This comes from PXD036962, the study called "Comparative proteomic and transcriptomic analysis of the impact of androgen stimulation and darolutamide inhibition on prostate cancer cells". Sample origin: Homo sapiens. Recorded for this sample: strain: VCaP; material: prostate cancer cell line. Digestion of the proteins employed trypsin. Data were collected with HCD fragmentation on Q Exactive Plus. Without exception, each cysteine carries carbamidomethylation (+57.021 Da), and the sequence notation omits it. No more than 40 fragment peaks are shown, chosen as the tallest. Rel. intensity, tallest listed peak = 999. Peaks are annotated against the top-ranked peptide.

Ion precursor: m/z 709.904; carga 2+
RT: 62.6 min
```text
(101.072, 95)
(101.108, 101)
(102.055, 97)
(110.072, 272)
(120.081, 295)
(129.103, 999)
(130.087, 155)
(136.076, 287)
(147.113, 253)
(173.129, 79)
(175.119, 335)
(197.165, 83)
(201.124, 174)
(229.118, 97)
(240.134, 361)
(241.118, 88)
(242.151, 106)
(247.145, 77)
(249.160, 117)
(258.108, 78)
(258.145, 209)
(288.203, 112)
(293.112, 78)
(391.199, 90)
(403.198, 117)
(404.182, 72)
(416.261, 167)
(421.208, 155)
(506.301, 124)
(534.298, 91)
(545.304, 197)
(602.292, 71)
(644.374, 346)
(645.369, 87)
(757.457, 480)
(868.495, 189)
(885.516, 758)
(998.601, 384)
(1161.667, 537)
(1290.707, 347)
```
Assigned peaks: y1 +R 175.12, y2 +L 288.20, y3 +Q 416.26, y4 +E 545.30, y5 +V 644.37, y6 +L 757.46, y7 +Q 885.52, y8 +I 998.60, y9 +Y 1161.67, y10 +E 1290.71, b2 +KE 258.15, b3 +Y 421.21, b4 +I 534.30, y7-NH3 868.50, b2-H2O 240.13, b2-NH3 241.12, b3-H2O 403.20, b3-NH3 404.18, a1 101.11, a4 506.30, int(VE-CO) 201.12, int(VE) 229.12, int(IQ) 242.15, int(EQ) 258.11, int(EY) 293.11, imm. Q 101.07, imm. E 102.06, imm. Y 136.08
Candidate peptides:
  KEYIQLVEQLR	near certain
Modifications: none
Molecular formula: C64H107N17O19
Theoretical neutral mass: 1417.7929 Da
Explained intensity: 71%
Bonds covered: 10 of 10
Protein match: Very low-density lipoprotein receptor (VLDLR, P98155)
Protein positions: 459-469
Residues the ladder does not order: none